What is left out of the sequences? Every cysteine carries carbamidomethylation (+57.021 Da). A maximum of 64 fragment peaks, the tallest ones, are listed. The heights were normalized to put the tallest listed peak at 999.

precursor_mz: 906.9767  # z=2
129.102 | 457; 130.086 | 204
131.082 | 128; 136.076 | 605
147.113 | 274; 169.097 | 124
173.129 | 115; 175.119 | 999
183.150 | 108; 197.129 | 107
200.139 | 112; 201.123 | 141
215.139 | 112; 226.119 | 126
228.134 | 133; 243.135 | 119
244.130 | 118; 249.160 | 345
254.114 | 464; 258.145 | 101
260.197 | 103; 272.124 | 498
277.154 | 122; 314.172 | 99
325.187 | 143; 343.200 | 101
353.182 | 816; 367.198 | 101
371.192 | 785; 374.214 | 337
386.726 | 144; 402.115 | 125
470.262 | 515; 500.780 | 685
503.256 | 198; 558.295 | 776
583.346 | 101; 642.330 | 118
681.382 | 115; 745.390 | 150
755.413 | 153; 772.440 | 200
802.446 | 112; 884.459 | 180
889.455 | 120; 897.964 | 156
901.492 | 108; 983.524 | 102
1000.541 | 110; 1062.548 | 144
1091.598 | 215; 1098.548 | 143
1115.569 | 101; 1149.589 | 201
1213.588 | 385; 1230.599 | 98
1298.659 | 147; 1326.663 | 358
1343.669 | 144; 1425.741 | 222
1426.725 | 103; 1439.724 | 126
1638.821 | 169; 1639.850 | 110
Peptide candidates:
#1 [+42.0106]-AGTVVLDDVELREAQR, probability 0.99
PTMs: acetylation on the N-terminus; Precursor error: +0.6 ppm; Bond coverage: 11 of 15; Protein: DNA replication licensing factor MCM3 (MCM3, P25205); Location: 2-17; Protein's organism: Homo sapiens; Measured neutral mass: 1811.939 Da; Residues the ladder does not order: A1-T3, L11-R12, A14-Q15
What each peak is: 173.13: internal TV-CO, 175.12: y1, 201.12: internal TV, 215.14: internal EL-CO, 243.14: internal EL, 244.13: a3, 254.11: b3-H2O, 258.15: internal GTV, 272.12: b3, 343.20: a4, 353.18: b4-H2O, 371.19: b4, 374.21: y3, 470.26: b5, 500.78: y8++, 503.26: y4, 558.30: y9++, 583.35: b6, 642.33: y5-NH3, 755.41: y6-NH3, 772.44: y6, 884.46: y7-NH3, 897.96: prec-H2O++, 901.49: y7, 983.52: y8-NH3, 1000.54: y8, 1098.55: y9-NH3, 1115.57: y9, 1213.59: y10-NH3, 1230.60: y10, 1326.66: y11-NH3, 1343.67: y11, 1425.74: y12-NH3, 1439.72: b13, 1638.82: b15

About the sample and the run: The sample derives from Homo sapiens. Conditions of this sample: material: cell line; strain: OVCAR5. Protease for the digest: trypsin. The method of fragmentation was HCD.